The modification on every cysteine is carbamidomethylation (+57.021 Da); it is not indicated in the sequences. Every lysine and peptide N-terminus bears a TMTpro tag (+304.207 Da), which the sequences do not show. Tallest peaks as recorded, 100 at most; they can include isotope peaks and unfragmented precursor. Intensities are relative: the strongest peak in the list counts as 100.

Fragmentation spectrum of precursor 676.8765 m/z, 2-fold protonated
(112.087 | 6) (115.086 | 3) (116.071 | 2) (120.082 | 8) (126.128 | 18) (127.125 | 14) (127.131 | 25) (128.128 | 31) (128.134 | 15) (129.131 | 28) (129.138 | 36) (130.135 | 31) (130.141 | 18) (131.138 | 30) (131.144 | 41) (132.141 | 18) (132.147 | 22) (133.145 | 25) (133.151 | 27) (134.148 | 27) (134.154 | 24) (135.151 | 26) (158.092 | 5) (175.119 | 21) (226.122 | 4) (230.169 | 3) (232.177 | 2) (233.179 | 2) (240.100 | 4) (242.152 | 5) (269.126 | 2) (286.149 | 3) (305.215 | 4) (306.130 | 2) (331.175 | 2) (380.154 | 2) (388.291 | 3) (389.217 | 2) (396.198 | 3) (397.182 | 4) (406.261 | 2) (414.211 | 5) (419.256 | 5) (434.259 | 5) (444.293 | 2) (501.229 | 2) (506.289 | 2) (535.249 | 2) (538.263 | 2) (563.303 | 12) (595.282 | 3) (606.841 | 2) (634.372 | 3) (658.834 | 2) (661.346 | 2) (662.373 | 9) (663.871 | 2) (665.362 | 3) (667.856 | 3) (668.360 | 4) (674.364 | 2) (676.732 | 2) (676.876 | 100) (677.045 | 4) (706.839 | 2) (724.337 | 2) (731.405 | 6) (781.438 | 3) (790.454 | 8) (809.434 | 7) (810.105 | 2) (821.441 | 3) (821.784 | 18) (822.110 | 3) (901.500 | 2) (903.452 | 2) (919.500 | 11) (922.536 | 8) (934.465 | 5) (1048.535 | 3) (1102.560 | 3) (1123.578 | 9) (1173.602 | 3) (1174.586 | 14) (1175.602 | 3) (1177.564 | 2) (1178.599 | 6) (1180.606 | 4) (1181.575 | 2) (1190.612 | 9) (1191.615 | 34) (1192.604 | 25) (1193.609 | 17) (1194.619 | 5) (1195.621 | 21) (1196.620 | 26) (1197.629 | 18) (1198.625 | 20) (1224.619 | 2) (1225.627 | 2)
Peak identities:
* 175.119 = y1+ +R
* 790.454 = y6+
* 919.500 = y7+ +E
* 434.259 = b1+ +E
* 563.303 = b2+ +E
* 662.373 = b3+ +V
* 809.434 = b4+ +F
* 922.536 = b5+ +I
* 158.092 = y1-NH3+
* 286.149 = y2-NH3+
* 414.211 = y3-NH3+
* 674.364 = y5-NH3+
* 901.500 = y7-H2O+
* 406.261 = a1+
* 634.372 = a3+
* 781.438 = a4+
* 668.360 = prec-NH3++
* 676.876 = prec++
* 389.217 = FIQ internal
* 112.087 = Imm-R-NH3
* 120.082 = Imm-F
* 305.215 = intact tag
* 126.128 = reporter
* 127.125 = reporter
* 127.131 = reporter
* 128.128 = reporter
* 128.134 = reporter
* 129.131 = reporter
* 129.138 = reporter
* 130.135 = reporter
* 130.141 = reporter
* 131.138 = reporter
* 131.144 = reporter
* 132.141 = reporter
* 132.147 = reporter
* 133.145 = reporter
* 133.151 = reporter
* 134.148 = reporter
* 134.154 = reporter
* 135.151 = reporter
Candidate: EEVFIQQR [0.99]
Elemental formula: C54[13C]7H98N14[15N]2O18; Precursor mass error: -2.7 ppm; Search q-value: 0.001; Protein match: von Willebrand factor (VWF, P04275); Residues: 2538-2545; Protein's organism: Homo sapiens; Measured neutral mass: 1351.738 Da; Order not shown by the fragments: none

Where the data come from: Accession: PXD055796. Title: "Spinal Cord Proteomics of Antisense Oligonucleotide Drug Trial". The sample comes from Homo sapiens. Recorded for this sample: run type: fraction series; material: spinal cord tissue; extract: high-pH reversed-phase peptide fraction; fraction: 56. Proteolytic enzyme: trypsin. Fragmentation was carried out by HCD, with Orbitrap Astral as the instrument.